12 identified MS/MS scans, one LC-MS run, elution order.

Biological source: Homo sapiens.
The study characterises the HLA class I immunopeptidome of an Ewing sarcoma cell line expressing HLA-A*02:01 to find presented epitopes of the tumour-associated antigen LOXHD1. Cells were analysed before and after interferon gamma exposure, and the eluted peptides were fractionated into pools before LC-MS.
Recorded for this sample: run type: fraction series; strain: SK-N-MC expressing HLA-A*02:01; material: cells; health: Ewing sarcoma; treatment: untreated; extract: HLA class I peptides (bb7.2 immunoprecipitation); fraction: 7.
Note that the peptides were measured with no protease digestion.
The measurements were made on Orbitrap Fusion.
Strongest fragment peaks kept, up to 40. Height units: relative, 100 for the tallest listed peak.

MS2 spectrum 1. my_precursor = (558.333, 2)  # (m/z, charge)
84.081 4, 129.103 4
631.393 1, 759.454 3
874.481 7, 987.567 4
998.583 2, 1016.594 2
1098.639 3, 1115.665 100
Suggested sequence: KIDQTQRKV (0.90)
Calculated monoisotopic mass: 1114.6459 Da | Intensity explained: 93%
Explained peaks: [(84.081, "K-17 immonium"), (631.393, "y5"), (759.454, "y6"), (874.481, "y7"), (987.567, "y8"), (998.583, "b8"), (1115.665, "parent")]

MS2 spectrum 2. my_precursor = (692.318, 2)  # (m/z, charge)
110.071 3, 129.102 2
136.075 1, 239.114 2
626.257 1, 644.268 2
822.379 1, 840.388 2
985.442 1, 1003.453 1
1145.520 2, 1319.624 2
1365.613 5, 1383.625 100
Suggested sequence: HTFEEPVYM[Oxidation]KS (0.90)
Calculated monoisotopic mass: 1382.6177 Da | Intensity explained: 92%
Explained peaks: [(110.071, "H immonium"), (136.075, "Y immonium"), (239.114, "b2"), (626.257, "b5-18"), (644.268, "b5"), (822.379, "b7-18"), (840.388, "b7"), (985.442, "b8-18"), (1003.453, "b8"), (1145.520, "y9"), (1383.625, "parent")]

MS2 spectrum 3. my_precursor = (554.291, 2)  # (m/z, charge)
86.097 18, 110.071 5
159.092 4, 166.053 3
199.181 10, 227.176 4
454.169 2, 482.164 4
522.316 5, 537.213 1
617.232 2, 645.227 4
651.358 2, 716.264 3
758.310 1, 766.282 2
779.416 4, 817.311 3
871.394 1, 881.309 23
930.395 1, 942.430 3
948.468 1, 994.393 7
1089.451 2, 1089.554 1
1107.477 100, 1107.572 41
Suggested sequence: AAWQEPHRL (0.90)
Calculated monoisotopic mass: 1106.5621 Da | Intensity explained: 31%
Explained peaks: [(86.097, "L/I immonium"), (110.071, "H immonium"), (159.092, "W immonium"), (522.316, "y4"), (651.358, "y5"), (779.416, "y6"), (948.468, "y7-17"), (1107.572, "parent")]
Further peaks fit a co-eluting peptide: LLDNDHYAM[Oxidation], 2+, precursor 554.24. Ions: y1 166.053, b2 227.176, y4 537.213, y6 766.282, b7 871.394, y7 881.309, b8 942.430, y8 994.393

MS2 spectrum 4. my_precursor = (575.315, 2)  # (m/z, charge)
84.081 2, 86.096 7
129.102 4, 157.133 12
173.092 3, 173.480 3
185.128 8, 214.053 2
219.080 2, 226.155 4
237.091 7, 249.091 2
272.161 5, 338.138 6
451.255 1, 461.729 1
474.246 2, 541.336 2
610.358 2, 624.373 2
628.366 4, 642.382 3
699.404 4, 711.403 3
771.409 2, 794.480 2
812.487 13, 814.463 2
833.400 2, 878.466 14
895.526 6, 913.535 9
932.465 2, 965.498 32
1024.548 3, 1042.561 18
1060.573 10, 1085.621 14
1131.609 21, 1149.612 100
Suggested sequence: ALSPKTTITM[Oxidation]A (0.99)
Calculated monoisotopic mass: 1148.6111 Da | Intensity explained: 81%
Explained peaks: [(84.081, "K-17 immonium"), (86.096, "L/I immonium"), (157.133, "a2"), (173.092, "y2-64"), (185.128, "b2"), (219.080, "y2-18"), (226.155, "int. PK"), (237.091, "y2"), (249.091, "int. TM[Oxidation]"), (272.161, "b3"), (338.138, "y3"), (474.246, "y9-18^2+"), (541.336, "int. PKTTI"), (642.382, "int. PKTTIT"), (699.404, "b7"), (794.480, "b8-18"), (812.487, "b8"), (814.463, "y8-64"), (878.466, "y8"), (895.526, "b9-18"), (913.535, "b9"), (965.498, "y9"), (1042.561, "b10-18"), (1060.573, "b10"), (1149.612, "parent")]

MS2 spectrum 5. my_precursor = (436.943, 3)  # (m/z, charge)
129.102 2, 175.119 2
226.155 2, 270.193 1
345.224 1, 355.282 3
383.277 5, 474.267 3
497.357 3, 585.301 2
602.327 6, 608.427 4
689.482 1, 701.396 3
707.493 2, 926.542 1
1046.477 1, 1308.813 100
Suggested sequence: RLLPKVQEVAR (0.99)
Calculated monoisotopic mass: 1307.8038 Da | Intensity explained: 95%
Explained peaks: [(175.119, "y1"), (270.193, "b2"), (345.224, "y3"), (355.282, "a3"), (383.277, "b3"), (474.267, "y4"), (585.301, "y5-17"), (602.327, "y5"), (608.427, "b5"), (689.482, "b6-18"), (701.396, "y6"), (707.493, "b6"), (926.542, "y8"), (1308.813, "parent")]

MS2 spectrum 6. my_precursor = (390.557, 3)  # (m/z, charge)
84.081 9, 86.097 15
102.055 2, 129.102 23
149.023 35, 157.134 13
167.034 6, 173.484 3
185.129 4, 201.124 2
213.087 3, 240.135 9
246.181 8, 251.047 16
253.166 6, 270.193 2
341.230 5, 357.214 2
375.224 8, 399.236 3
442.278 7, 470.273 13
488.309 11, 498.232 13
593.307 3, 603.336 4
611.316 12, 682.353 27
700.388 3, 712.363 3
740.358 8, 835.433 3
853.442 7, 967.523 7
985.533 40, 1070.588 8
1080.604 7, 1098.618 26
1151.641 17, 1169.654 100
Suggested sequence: ALREPDLEKV (0.99)
Calculated monoisotopic mass: 1168.6452 Da | Intensity explained: 66%
Explained peaks: [(84.081, "K-17 immonium"), (86.097, "L/I immonium"), (102.055, "E immonium"), (157.134, "a2"), (185.129, "b2"), (246.181, "y2"), (341.230, "b3"), (357.214, "y3-18"), (375.224, "y3"), (399.236, "int. LRE"), (442.278, "a4"), (470.273, "b4"), (488.309, "y4"), (498.232, "int. REPD"), (603.336, "y5"), (682.353, "b6"), (700.388, "y6"), (967.523, "y8-18"), (985.533, "y8"), (1080.604, "y9-18"), (1098.618, "y9"), (1169.654, "parent")]

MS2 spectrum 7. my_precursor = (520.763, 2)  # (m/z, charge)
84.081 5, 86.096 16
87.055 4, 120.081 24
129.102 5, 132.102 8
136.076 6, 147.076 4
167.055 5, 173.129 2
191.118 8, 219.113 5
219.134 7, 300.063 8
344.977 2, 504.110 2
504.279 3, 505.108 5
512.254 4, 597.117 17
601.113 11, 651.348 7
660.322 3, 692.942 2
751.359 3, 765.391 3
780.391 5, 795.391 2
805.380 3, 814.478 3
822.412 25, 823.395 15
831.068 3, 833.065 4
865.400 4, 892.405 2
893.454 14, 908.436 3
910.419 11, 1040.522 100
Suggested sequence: FAGNFERTV (0.99)
Calculated monoisotopic mass: 1039.5087 Da | Intensity explained: 57%
Explained peaks: [(87.055, "N immonium"), (120.081, "F immonium"), (191.118, "a2"), (219.113, "b2"), (219.134, "y2"), (504.279, "y4"), (512.254, "parent-17^2+"), (651.348, "y5"), (765.391, "y6"), (805.380, "y7-17"), (822.412, "y7"), (893.454, "y8"), (1040.522, "parent")]

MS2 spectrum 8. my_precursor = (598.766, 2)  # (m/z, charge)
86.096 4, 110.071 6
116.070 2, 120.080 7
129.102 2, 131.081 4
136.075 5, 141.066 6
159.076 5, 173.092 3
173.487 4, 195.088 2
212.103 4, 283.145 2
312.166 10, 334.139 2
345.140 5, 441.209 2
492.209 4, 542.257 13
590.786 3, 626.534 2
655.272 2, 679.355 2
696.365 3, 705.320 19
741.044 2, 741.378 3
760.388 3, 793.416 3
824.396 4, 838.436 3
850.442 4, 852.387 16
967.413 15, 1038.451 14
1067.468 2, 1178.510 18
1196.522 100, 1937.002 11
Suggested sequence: GTADFYTEHGV (0.99)
Calculated monoisotopic mass: 1195.5146 Da | Intensity explained: 76%
Explained peaks: [(110.071, "H immonium"), (120.080, "F immonium"), (131.081, "a2"), (136.075, "Y immonium"), (141.066, "b2-18"), (159.076, "b2"), (173.092, "int. TA"), (195.088, "int. HG"), (212.103, "b3-18"), (312.166, "y3"), (334.139, "int. ADF"), (345.140, "b4"), (441.209, "y4"), (492.209, "b5"), (542.257, "y5"), (655.272, "b6"), (705.320, "y6"), (852.387, "y7"), (967.413, "y8"), (1038.451, "y9"), (1196.522, "parent")]

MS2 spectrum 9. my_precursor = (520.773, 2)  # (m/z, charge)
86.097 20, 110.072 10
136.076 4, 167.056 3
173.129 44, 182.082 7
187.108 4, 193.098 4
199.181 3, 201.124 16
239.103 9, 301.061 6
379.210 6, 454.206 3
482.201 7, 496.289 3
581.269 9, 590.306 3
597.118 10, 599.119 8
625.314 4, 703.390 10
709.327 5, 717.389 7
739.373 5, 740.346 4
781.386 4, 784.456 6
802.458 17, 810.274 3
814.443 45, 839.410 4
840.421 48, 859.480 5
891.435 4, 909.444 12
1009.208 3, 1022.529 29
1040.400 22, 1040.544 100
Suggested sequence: SLTDQHVQL (0.99)
Calculated monoisotopic mass: 1039.5298 Da | Intensity explained: 53%
Explained peaks: [(86.097, "L/I immonium"), (110.072, "H immonium"), (173.129, "a2"), (201.124, "b2"), (482.201, "int. TDQH"), (496.289, "y4"), (739.373, "y6"), (781.386, "b7"), (840.421, "y7"), (891.435, "b8-18"), (909.444, "b8"), (1040.544, "parent")]

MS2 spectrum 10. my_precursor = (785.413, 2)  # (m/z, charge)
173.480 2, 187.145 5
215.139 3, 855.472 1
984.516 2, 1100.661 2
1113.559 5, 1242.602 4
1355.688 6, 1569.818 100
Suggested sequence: TLLEEEYFREKL (0.90)
Calculated monoisotopic mass: 1568.8086 Da | Intensity explained: 97%
Explained peaks: [(187.145, "a2"), (215.139, "b2"), (855.472, "y6"), (984.516, "y7"), (1113.559, "y8"), (1242.602, "y9"), (1355.688, "y10"), (1569.818, "parent")]

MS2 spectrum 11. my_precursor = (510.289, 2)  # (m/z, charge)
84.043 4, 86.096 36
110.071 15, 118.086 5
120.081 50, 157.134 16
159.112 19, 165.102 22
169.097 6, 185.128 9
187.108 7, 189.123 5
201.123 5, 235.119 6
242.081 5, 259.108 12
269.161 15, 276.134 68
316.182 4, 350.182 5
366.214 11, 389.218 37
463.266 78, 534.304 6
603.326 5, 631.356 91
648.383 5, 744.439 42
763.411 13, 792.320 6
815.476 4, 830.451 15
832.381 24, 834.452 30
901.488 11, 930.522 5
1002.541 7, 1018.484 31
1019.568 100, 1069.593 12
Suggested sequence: FQLPAPPHI (0.99)
Calculated monoisotopic mass: 1018.5600 Da | Intensity explained: 69%
Explained peaks: [(84.043, "Q-17 immonium"), (86.096, "L/I immonium"), (110.071, "H immonium"), (120.081, "F immonium"), (169.097, "int. PA"), (235.119, "int. PH"), (259.108, "b2-17"), (269.161, "y2"), (276.134, "b2"), (316.182, "y6^2+"), (366.214, "y3"), (389.218, "b3"), (463.266, "y4"), (534.304, "y5"), (631.356, "y6"), (744.439, "y7"), (1019.568, "parent")]

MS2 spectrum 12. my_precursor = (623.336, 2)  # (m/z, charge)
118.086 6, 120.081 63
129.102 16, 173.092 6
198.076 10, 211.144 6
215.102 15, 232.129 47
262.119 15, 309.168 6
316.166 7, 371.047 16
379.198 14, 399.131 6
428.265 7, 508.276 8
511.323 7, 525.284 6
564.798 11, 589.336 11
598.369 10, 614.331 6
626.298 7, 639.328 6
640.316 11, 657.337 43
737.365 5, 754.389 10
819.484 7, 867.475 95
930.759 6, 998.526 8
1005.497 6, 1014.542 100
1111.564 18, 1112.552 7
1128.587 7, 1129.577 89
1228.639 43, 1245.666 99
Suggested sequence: KIWNDPLFNV (0.99)
Calculated monoisotopic mass: 1244.6554 Da | Intensity explained: 70%
Explained peaks: [(118.086, "y1"), (120.081, "F immonium"), (211.144, "int. PL"), (215.102, "y2-17"), (232.129, "y2"), (262.119, "int. FN"), (379.198, "y3"), (428.265, "b3"), (525.284, "b4-17"), (564.798, "b9^2+"), (589.336, "y5"), (614.331, "parent-18^2+"), (639.328, "b5-18"), (640.316, "b5-17"), (657.337, "b5"), (737.365, "b6-17"), (754.389, "b6"), (867.475, "b7"), (1014.542, "b8"), (1111.564, "b9-17"), (1128.587, "b9"), (1245.666, "parent")]